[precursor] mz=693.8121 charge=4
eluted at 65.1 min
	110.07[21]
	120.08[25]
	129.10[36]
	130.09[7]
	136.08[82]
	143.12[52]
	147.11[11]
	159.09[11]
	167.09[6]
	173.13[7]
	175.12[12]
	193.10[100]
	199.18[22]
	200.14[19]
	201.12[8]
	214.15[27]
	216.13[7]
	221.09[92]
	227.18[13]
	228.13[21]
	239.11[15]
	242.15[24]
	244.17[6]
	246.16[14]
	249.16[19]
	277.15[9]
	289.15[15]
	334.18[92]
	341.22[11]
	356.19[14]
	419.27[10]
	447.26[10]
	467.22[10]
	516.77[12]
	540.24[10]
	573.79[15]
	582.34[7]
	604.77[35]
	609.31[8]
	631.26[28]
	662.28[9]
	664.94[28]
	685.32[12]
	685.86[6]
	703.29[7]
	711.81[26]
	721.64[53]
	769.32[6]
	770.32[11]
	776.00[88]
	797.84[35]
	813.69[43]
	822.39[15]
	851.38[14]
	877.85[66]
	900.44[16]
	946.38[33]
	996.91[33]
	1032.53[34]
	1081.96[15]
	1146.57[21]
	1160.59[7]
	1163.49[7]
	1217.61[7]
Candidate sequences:
1) GYLLYGITHC[Carbamidomethyl]GDVDEC[Carbamidomethyl]SINRGGC[Carbamidomethyl]R (very strong)
Calculated mass: 2771.2214 Da; Precursor mass error: -0.8 ppm; Share of listed intensity explained: 70%; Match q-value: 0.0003; Protein: Signal peptide, CUB and EGF-like domain-containing protein 3 (SCUBE3, Q8IX30); Protein positions: 346-369; Organism: Homo sapiens; Residues whose order the peaks leave open: G1-Y2, G6-I7, G11-D12, C16-C23
Matched peaks: imm(H) at 110.07; imm(Y) at 136.08; internal SI-CO at 173.13; y1 at 175.12; a2 at 193.10; internal LL-CO at 199.18; internal IN-CO at 200.14; internal SI at 201.12; b2 at 221.09; internal LL at 227.18; internal IN at 228.13; internal TH at 239.11; internal YL-CO at 249.16; internal YL at 277.15; b3 at 334.18; a4 at 419.27; b4 at 447.26; y9++ at 540.24; y10++ at 604.77; y16+++ at 631.26; y11++ at 662.28; y17+++ at 664.94; y12++ at 711.81; y19+++ at 721.64; y20+++ at 776.00; y14++ at 797.84; y21+++ at 813.69; y22+++ at 851.38; y15++ at 877.85; y16++ at 946.38; y17++ at 996.91; y19++ at 1081.96; y20++ at 1163.49

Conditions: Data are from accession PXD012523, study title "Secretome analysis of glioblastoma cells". The specimen is from Homo sapiens. Recorded for this sample: strain: LN308 glioblastoma cell line; material: conditioned medium (secretome); medium: serum-free DMEM; extract: ethanol-precipitated proteins, tryptic digest. The protease used was trypsin. Fragmentation was carried out by HCD, with Q Exactive as the instrument.